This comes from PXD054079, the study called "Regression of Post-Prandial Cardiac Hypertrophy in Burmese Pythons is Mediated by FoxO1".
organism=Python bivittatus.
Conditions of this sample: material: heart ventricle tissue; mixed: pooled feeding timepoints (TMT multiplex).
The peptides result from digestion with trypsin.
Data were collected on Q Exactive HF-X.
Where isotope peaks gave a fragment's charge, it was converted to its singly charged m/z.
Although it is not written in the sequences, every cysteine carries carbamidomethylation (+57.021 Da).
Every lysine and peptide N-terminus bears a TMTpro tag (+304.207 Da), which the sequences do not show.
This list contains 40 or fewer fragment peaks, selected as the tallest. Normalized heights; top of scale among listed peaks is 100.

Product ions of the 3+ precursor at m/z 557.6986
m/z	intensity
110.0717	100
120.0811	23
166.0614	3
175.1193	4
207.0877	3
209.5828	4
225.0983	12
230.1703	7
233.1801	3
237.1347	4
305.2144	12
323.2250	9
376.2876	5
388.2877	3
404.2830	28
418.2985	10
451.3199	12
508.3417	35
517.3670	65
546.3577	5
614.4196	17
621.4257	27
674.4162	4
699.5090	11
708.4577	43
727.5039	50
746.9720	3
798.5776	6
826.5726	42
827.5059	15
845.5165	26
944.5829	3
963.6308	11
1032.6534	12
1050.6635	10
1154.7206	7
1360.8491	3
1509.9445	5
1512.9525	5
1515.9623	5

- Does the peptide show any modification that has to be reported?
  No, nothing to report.

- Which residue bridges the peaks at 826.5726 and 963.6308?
  The observed gap, 137.0582, agrees with the residue mass of histidine (H), 137.0589.

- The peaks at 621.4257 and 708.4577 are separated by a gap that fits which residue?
  The residue matching the gap of 87.0320 is serine (S), residue mass 87.0320.

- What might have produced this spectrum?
  VLPIVHSLGK [99%]

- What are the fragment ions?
  110.0717	immonium H
207.0877	int HS-H2O
225.0983	int HS
237.1347	int VH
305.2144	tag ion
376.2876	a1
404.2830	b1
451.3199	y1
508.3417	y2
517.3670	b2
614.4196	b3
621.4257	y3
699.5090	a4
708.4577	y4
727.5039	b4
798.5776	a5
826.5726	b5
827.5059	y5-H2O
845.5165	y5
944.5829	y6
963.6308	b6
1032.6534	b7-H2O
1050.6635	b7
1154.7206	y8